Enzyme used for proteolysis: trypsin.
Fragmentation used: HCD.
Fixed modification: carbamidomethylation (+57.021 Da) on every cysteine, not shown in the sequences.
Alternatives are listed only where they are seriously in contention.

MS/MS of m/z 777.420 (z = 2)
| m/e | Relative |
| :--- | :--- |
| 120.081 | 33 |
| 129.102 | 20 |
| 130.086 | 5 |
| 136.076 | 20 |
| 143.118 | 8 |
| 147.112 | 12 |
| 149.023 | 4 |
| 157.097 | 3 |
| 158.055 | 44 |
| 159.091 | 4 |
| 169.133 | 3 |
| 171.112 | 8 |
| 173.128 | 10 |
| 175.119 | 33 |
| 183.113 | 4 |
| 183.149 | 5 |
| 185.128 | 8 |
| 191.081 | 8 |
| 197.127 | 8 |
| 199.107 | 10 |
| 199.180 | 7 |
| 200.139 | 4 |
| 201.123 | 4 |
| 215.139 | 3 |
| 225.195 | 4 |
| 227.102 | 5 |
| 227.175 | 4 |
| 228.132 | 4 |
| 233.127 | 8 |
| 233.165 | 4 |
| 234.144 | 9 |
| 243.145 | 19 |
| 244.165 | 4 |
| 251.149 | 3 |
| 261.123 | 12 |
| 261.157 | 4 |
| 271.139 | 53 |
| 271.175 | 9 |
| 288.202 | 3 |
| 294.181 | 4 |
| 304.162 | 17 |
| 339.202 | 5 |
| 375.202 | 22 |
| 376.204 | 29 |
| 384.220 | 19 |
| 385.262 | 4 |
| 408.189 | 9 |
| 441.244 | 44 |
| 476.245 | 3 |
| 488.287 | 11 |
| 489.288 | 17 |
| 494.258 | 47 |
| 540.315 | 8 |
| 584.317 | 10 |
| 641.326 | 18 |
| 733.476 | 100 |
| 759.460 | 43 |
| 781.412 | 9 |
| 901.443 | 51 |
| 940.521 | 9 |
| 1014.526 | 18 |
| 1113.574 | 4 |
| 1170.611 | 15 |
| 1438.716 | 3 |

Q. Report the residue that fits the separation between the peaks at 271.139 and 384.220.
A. The observed gap, 113.081, agrees with the residue mass of leucine or isoleucine (L/I), 113.084.

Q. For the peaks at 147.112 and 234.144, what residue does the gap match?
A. The step is 87.032; serine (S) has residue mass 87.032 and matches it.

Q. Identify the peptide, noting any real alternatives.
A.
1) (+43.01)-NIIGVIPYFPYSK (99%)

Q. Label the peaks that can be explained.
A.
mz,ion
120.08,immonium F
129.10,y(1)-H2O
130.09,y(1)-NH3
136.08,immonium Y
143.12,internal IG-CO
147.11,y(1)
157.10,internal GV
158.06,b(1)
171.11,internal IG
199.18,internal II-CO
227.18,internal II
233.13,internal PY-CO
234.14,y(2)
243.15,a(2)
261.12,internal PY
271.14,b(2)
384.22,b(3)
408.19,internal PYF
441.24,b(4)
476.25,y(4)-H2O
494.26,y(4)
540.32,b(5)
641.33,y(5)
901.44,y(7)
1014.53,y(8)
1170.61,y(10)

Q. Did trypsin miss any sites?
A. Count: 0.

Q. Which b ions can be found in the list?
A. b1, b2, b3, b4 and b5.